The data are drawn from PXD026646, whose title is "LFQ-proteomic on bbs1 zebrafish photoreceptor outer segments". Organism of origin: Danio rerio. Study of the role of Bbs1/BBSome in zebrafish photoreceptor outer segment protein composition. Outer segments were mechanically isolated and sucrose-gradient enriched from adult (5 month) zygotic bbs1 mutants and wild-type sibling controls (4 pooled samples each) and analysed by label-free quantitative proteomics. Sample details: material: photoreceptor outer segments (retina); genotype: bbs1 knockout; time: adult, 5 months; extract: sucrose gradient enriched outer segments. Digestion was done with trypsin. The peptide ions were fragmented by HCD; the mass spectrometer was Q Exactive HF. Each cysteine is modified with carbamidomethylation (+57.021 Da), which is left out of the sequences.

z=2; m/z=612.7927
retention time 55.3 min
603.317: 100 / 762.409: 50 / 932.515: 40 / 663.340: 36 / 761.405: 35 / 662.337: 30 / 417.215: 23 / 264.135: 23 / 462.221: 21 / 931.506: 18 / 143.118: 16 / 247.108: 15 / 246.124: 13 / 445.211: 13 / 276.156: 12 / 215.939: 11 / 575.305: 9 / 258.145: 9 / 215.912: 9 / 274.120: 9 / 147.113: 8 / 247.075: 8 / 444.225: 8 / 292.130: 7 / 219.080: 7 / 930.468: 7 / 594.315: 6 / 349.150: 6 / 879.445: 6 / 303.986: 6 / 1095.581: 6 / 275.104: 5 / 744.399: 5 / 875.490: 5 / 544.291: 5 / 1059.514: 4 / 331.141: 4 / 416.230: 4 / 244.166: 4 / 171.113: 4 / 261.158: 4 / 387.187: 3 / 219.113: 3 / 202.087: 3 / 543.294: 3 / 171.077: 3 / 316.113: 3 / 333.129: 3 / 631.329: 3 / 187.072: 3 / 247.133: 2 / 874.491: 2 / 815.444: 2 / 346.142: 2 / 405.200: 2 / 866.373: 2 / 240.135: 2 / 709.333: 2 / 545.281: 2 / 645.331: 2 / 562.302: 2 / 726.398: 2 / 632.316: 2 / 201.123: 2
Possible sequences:
* DMVAVM[+15.9949]MAVNK | 85%
Protein: Phosphodiesterase (pde6a, Q800E7) | Precursor neutral mass: 1223.571 Da
Peak annotations: y(1) at 147.113 | y(2) at 261.158 | y(5) at 562.302 | y(6) at 709.333 | y(8) at 879.445 | b(2) at 247.075 | b(3) at 346.142 | y(5)-NH3 at 545.281 | y(8)-CH4SO at 815.444 | a(2) at 219.080
Likely interfering peptide: QYGIVSIGEEK, charge 2, m/z 611.82; its peaks: y(2) at 276.156 | b(2) at 292.130 | b(3) at 349.150 | y(3) at 405.200 | y(4) at 462.221 | y(5) at 575.305 | y(6) at 662.337 | y(7) at 761.405 | y(8) at 874.491 | y(9) at 931.506